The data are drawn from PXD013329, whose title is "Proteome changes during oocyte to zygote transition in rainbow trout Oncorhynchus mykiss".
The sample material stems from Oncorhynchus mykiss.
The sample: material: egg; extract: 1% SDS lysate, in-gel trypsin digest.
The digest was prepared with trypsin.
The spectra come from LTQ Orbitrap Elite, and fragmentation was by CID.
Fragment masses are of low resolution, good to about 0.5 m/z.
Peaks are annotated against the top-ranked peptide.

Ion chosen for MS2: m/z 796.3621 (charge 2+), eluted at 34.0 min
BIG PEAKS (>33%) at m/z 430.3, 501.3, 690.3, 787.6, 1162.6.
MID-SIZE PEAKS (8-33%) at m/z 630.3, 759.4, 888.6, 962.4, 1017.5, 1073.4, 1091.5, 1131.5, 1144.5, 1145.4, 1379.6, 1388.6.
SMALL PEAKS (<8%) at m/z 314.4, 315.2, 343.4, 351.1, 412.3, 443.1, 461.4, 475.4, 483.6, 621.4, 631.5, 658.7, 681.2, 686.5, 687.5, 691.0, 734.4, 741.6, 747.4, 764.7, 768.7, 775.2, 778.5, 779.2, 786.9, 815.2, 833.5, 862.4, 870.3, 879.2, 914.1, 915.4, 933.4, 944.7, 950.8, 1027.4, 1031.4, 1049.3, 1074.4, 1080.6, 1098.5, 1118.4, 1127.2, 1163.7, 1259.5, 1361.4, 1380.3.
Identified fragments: 430.3: y4 | 501.3: y5 | 630.3: y6 | 759.4: y7 | 888.6: y8 | 1017.5: y9 | 1131.5: y10 | 1379.6: y12 | 690.3: y12²⁺ | 314.4: b3 | 833.5: b7 | 962.4: b8 | 1091.5: b9 | 1162.6: b10 | 1259.5: b11 | 1388.6: b12 | 315.2: y3-H2O | 412.3: y4-H2O | 870.3: y8-H2O | 686.5: b6-H2O | 1073.4: b9-H2O | 1144.5: b10-H2O | 787.6: parent-H2O²⁺ | 631.5: y6 13C | 1145.4: b10-H2O 13C | 1163.7: b10 13C
Suggested sequence: VITM[Oxidation]NEEEEAPEGK
Estimated confidence: 99%
Close rivals: n/a
Theoretical neutral mass: 1590.7083 Da
Precursor mass error: +0.8 ppm
Bonds covered: 11 of 13
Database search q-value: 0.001